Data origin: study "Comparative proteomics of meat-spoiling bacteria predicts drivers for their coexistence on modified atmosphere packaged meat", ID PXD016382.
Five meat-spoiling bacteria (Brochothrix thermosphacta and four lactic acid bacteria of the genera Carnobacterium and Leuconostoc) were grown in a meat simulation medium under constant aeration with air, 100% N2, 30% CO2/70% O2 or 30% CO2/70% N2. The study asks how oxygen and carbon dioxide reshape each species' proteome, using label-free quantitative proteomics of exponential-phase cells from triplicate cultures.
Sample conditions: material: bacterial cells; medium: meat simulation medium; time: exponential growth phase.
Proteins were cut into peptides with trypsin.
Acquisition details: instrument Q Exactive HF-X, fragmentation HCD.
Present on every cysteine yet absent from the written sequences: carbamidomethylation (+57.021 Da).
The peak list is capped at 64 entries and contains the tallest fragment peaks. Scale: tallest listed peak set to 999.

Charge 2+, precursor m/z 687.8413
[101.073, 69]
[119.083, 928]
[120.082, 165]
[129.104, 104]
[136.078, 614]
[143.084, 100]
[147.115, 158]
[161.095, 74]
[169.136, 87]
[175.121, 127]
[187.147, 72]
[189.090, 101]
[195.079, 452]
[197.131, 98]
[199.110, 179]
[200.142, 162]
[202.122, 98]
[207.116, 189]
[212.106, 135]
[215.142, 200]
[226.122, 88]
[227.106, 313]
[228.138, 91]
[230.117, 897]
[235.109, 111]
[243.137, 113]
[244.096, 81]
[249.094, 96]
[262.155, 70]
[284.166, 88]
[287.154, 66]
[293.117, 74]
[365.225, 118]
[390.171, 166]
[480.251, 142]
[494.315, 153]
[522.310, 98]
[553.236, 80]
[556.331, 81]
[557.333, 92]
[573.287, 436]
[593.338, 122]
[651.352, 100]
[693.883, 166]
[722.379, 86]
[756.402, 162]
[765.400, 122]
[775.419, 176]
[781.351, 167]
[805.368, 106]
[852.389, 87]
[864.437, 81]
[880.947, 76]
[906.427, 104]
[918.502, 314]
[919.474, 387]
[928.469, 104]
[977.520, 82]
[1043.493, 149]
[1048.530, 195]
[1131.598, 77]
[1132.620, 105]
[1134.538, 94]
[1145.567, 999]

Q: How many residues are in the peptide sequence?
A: Number of residues: 11.

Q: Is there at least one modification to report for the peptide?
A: Negative.

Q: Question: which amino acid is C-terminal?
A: Lysine, written K.

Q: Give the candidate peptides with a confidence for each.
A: TQPEYYLDAFK
Confidence in the match: 0.99

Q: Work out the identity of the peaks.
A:
1145.567 y9
230.117 b2
136.078 immonium Y
573.287 y9²⁺
919.474 y7
781.351 internal PEYYLD
390.171 internal PEY
120.082 immonium F
756.402 y6
147.115 y1
480.251 y4
212.106 b2-H2O
593.338 y5
365.225 y3
129.104 y1-H2O
202.122 a2
553.236 internal PEYY
101.073 immonium Q
Looks chimeric with: FRPMTGDTLDYNEFISR, 3+, precursor 688.00. Ions: y1 175.121, y2 262.155, y4 522.310, y5 651.352, y6 765.400, b8 906.427, y7 928.469, y8 1043.493, b10 1134.538